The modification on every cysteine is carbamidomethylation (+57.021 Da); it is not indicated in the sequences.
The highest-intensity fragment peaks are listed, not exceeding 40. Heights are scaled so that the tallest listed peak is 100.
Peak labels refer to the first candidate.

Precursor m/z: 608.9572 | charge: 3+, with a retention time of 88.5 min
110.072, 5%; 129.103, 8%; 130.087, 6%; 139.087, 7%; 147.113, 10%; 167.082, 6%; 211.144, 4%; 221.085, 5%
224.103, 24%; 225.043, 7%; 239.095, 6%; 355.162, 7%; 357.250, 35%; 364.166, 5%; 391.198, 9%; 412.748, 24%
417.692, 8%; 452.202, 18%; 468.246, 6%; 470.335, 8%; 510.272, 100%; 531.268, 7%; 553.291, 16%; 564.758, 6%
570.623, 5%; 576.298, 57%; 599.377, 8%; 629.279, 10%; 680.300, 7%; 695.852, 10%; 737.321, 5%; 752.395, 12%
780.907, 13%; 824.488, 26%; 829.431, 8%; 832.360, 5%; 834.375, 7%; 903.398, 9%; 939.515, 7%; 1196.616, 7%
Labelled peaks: 110.072 is immonium H, 129.103 is y1-18, 130.087 is y1-17, 147.113 is y1, 167.082 is b2-98, 211.144 is internal IP, 224.103 is b3-98, 355.162 is internal PQE, 357.250 is y3, 412.748 is y7^2, 452.202 is b9-98^2, 468.246 is internal PQEI, 470.335 is y4, 531.268 is b6-98, 553.291 is y15^3, 564.758 is b11-98^2, 576.298 is precursor-98^3, 599.377 is y5, 629.279 is b12-98^2, 695.852 is y12^2, 752.395 is y13^2, 780.907 is y14^2, 824.488 is y7, 829.431 is y15^2, 903.398 is b9-98, 939.515 is y8, 1196.616 is y10
Ranking:
1. S[+79.9663]PGLGHQEDPQEIPLK [99%]
Modifications: phosphorylation on S1; Elemental formula: C76H122N21O29P; Intensity explained: 67%; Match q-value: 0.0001; Taxon: Mus musculus; Neutral mass: 1823.850 Da; Residues the ladder does not order: G5-H6, Q7-E8, P10-Q11, P14-L15

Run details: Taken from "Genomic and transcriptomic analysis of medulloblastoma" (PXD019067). The sample derives from Mus musculus. Recorded for this sample: material: cerebellar neural progenitor cells (primary culture); extract: phosphopeptides. Digest: trypsin. MS/MS acquired on LTQ Orbitrap Elite.